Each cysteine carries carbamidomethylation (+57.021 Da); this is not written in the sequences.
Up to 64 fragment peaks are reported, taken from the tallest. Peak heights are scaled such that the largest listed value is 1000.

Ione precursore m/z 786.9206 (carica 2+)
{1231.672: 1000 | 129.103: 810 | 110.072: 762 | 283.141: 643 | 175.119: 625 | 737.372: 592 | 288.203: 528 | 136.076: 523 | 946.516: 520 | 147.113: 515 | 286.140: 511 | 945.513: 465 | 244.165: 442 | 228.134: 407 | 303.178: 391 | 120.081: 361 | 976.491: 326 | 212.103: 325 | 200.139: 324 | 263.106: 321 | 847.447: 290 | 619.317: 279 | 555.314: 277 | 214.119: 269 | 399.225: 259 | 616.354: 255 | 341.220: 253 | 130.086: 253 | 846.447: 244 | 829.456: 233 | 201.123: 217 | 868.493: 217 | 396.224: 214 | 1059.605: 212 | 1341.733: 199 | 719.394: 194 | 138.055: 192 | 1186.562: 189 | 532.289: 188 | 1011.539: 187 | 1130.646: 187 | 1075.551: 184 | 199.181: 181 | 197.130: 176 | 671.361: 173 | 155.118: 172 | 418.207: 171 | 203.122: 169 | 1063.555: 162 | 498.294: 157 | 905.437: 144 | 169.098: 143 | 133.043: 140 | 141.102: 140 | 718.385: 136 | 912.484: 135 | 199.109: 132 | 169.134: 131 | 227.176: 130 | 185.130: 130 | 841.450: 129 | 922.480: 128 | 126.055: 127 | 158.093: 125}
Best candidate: GDILVVATGQPEM[+15.9949]VK
Estimated confidence: probable
Elemental formula: C68H117N17O23S; Monoisotopic mass: 1571.8229 Da; Mass error: +2.4 ppm; Protein's organism: Mus musculus
Explained peaks: y_1-H2O 129.103; y_1-NH3 130.086; y_1 147.113; b_3 286.140; b_4 399.225; b_5 498.294; y_5-CH4SO 555.314; y_5 619.317; y_8-CH4SO 841.450; y_8 905.437; y_9-CH4SO 912.484; y_9 976.491; y_10 1075.551

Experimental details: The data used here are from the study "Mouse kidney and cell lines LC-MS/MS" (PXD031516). The material is from Mus musculus. Tissue lysed, protein reduced/alkylated, digested (Trypsin/Lys-C on S-traps or LysN in urea), MCX/C18 cleanup; nanoLC C18 on Q Exactive Plus (top10 DDA) or EvoSep One with Orbitrap Fusion (DIA, 16 m/z windows). Recorded for this sample: genotype: wild type. Protease used: trypsin. For these spectra the fragmentation method was HCD.